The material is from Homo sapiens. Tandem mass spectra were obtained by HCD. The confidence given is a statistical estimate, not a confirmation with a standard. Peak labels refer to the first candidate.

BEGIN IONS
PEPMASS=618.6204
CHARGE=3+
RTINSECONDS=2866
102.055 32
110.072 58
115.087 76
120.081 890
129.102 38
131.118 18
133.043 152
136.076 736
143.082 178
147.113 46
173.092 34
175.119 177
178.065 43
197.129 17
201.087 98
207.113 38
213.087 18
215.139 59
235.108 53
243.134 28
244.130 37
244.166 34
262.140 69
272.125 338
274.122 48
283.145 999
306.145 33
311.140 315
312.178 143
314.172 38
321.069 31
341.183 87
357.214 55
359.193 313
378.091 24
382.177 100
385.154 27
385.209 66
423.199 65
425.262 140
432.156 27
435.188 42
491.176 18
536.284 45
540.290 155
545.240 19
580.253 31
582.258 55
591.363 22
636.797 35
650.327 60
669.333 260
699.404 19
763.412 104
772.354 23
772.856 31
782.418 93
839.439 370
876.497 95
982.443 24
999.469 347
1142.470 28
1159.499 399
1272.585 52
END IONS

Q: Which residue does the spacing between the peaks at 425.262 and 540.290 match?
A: The spacing of 115.028 matches aspartate (D), whose residue mass is 115.027.

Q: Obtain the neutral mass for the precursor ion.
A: 1852.839 Da, calculated as (m/z − 1.00728) × 3.

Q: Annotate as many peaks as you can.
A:
imm. E: 102.055
imm. H: 110.072
AA-CO internal: 115.087
imm. F: 120.081
imm. C(cam): 133.043
imm. Y: 136.076
AA internal: 143.082
AE-CO internal: 173.092
y(1): 175.119
AE internal: 201.087
YA-CO internal: 207.113
EI-CO internal: 215.139
YA internal: 235.108
EI internal: 243.134
AAE internal: 272.125
IC[+57.0215] internal: 274.122
a(2): 283.145
YAA internal: 306.145
b(2): 311.140
y(2): 312.178
AEI internal: 314.172
C[+57.0215]C[+57.0215] internal: 321.069
C[+57.0215]C[+57.0215]G internal: 378.091
b(3): 382.177
AAEI internal: 385.209
y(3): 425.262
YAAE internal: 435.188
IC[+57.0215]C[+57.0215]G internal: 491.176
y(4): 540.290
y(9)++: 580.253
b(5): 582.258
y(10)++: 636.797
y(5): 669.333
y(13)++: 772.354
y(13)++ iso1: 772.856
y(6): 782.418
y(7): 839.439
y(8)-NH3: 982.443
y(8): 999.469
y(9)-NH3: 1142.470
y(9): 1159.499
y(10): 1272.585

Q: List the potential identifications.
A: FYAAEIC[+57.0215]C[+57.0215]GLEDLHR
Match probability: 99%